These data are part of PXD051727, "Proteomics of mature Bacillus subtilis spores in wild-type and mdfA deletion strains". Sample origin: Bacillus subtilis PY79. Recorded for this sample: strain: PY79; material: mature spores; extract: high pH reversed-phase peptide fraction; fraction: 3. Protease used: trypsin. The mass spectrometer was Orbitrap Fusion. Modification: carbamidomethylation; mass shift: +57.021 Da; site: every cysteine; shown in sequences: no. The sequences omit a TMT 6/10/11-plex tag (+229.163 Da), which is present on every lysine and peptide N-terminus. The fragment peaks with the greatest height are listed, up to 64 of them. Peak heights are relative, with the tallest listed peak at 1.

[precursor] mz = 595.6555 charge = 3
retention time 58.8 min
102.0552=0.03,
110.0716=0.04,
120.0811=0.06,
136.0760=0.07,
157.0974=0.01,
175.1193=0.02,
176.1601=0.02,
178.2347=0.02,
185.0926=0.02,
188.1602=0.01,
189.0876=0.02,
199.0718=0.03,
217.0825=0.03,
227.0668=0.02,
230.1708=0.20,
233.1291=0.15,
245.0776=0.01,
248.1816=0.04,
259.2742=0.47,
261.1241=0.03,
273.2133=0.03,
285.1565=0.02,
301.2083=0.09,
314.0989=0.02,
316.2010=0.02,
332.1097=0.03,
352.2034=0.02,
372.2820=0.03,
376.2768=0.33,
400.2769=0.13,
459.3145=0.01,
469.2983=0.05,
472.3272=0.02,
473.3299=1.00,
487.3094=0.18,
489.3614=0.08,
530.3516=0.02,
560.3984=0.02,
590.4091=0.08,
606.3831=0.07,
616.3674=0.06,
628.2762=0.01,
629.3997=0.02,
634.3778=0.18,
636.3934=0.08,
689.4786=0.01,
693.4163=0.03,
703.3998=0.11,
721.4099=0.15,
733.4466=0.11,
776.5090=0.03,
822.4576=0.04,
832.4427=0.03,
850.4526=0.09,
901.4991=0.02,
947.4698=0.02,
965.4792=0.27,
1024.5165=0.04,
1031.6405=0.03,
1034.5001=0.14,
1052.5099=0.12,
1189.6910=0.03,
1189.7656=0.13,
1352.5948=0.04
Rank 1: AVSFSEDSPYPK
Match confidence: 0.99
Explained intensity: 77%; Backbone bonds with an ion: 11 of 11; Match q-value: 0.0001; Protein's organism: Bacillus subtilis; Observed mass: 1783.945 Da; Stretches of unproven order: none
Peak annotations: 376.2768 is y(1) | 473.3299 is y(2) | 636.3934 is y(3) | 733.4466 is y(4) | 301.2083 is b(1) | 400.2769 is b(2) | 487.3094 is b(3) | 634.3778 is b(4) | 721.4099 is b(5) | 850.4526 is b(6) | 965.4792 is b(7) | 1052.5099 is b(8) | 469.2983 is b(3)-H2O | 616.3674 is b(4)-H2O | 703.3998 is b(5)-H2O | 832.4427 is b(6)-H2O | 947.4698 is b(7)-H2O | 1034.5001 is b(8)-H2O | 273.2133 is a(1) | 372.2820 is a(2) | 459.3145 is a(3) | 606.3831 is a(4) | 693.4163 is a(5) | 822.4576 is a(6) | 1024.5165 is a(8) | 157.0974 is int. SP-CO | 185.0926 is int. SP | 189.0876 is int. SE-CO | 199.0718 is int. SE-H2O | 217.0825 is int. SE | 227.0668 is int. ED-H2O | 233.1291 is int. PY-CO | 245.0776 is int. ED | 261.1241 is int. PY | 314.0989 is int. SED-H2O | 332.1097 is int. SED | 102.0552 is immonium E | 120.0811 is immonium F | 136.0760 is immonium Y | 230.1708 is intact tag